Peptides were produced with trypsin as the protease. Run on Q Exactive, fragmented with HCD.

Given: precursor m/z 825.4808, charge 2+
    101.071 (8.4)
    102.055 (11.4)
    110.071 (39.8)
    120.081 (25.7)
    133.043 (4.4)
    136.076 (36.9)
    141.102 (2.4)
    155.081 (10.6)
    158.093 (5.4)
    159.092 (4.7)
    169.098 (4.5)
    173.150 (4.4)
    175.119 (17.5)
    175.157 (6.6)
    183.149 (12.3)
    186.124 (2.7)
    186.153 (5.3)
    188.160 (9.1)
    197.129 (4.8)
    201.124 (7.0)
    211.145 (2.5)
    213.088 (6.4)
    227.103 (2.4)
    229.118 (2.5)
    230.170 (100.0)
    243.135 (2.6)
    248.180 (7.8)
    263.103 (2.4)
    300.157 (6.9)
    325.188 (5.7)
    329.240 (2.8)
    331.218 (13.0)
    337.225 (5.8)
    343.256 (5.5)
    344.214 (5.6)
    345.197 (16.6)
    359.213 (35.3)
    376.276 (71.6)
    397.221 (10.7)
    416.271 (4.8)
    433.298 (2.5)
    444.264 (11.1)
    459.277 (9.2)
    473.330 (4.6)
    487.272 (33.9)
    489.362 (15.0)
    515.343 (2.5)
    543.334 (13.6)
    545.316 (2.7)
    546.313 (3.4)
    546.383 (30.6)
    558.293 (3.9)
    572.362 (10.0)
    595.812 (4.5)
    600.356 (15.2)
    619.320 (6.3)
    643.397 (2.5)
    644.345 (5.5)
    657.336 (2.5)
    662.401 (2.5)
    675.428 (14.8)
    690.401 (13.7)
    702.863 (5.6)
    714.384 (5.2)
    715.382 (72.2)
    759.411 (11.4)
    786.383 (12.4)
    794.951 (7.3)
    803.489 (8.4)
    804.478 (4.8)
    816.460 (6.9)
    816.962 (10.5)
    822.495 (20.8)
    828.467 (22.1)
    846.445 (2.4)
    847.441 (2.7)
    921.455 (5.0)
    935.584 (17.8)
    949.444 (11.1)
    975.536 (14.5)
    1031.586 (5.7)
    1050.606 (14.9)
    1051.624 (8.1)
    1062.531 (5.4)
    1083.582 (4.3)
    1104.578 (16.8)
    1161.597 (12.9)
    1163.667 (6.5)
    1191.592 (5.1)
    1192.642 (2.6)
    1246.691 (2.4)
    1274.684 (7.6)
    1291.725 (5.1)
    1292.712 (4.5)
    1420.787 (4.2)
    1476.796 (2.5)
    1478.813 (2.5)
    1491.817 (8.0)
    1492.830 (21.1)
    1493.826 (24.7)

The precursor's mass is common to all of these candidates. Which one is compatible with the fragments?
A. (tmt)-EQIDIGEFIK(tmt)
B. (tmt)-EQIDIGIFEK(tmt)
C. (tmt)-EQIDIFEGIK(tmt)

Selected: C, (tmt)-EQIDIFEGIK(tmt). Series b and y, matched ions: 14 for A, 12 for B and 16 for C.

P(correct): 99%
Peaks accounted for: 101.071 (Imm-Q); 102.055 (Imm-E); 120.081 (Imm-F); 201.124 (internal ID-CO); 229.118 (internal ID); 230.170 (whole tag); 300.157 (internal EGI); 331.218 (a1); 359.213 (b1); 376.276 (y1); 459.277 (a2); 487.272 (b2); 489.362 (y2); 546.383 (y3); 572.362 (a3); 600.356 (b3); 675.428 (y4); 715.382 (b4); 804.478 (y5-H2O); 816.962 (prec-NH3 2+); 822.495 (y5); 828.467 (b5); 935.584 (y6); 975.536 (b6); 1050.606 (y7); 1104.578 (b7); 1161.597 (b8); 1246.691 (a9); 1274.684 (b9)